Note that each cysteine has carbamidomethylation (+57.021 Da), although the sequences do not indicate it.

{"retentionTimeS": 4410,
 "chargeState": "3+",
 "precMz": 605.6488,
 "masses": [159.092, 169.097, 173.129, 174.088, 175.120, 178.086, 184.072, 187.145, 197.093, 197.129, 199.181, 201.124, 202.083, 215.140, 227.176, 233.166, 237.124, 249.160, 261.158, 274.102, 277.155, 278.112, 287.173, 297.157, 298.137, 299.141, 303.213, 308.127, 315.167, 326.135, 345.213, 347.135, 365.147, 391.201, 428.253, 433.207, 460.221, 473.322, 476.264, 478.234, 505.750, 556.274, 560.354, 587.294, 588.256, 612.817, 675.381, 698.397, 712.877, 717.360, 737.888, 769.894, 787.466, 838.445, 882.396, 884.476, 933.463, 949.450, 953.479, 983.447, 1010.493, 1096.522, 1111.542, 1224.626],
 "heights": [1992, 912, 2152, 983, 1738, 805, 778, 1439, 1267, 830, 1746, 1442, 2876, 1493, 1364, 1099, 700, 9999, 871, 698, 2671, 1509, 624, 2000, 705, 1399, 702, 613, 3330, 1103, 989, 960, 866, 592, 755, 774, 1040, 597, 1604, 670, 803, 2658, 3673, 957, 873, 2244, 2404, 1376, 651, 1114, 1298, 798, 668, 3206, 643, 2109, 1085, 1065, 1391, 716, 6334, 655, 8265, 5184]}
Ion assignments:
a2	249.16
y10	1111.54
y9	1010.49
y11	1224.63
y5	560.35
int. NSI	315.17
y7	838.45
int. NS	202.08
b2	277.16
y10++	556.27
y6	675.38
y11++	612.82
int. SI-CO	173.13
int. NSI-H2O	297.16
int. IL-CO	199.18
int. YN	278.11
int. LT	215.14
int. SI	201.12
int. LT-CO	187.15
y8	953.48
int. IL	227.18
b4-H2O	460.22
int. NS-CO	174.09
int. YNS-H2O	347.14
int. YNS	365.15
int. LT-H2O	197.13
y9++	505.75
y14++	769.89
int. NS-H2O	184.07
int. NSIL	428.25
y2	303.21
int. TGD	274.10
b4	478.23
y13++	712.88
y4	473.32
b3	391.20
Candidates:
#1 LYNSILTGDYDSAVRK (99%)
Formula: C80H127N21O27
Calculated mass: 1813.9210 Da
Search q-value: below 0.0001

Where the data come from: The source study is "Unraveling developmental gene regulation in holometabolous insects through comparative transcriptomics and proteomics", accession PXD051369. Organism(s): Bombyx mori. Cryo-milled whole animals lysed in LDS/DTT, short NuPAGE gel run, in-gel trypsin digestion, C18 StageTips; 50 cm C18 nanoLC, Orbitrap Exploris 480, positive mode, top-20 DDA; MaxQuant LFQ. The sample: material: whole animal; time: pupa, day 3 post-pupation; stage: pupa. Protease for the digest: trypsin. Spectra were recorded on Orbitrap Exploris 480 using HCD fragmentation.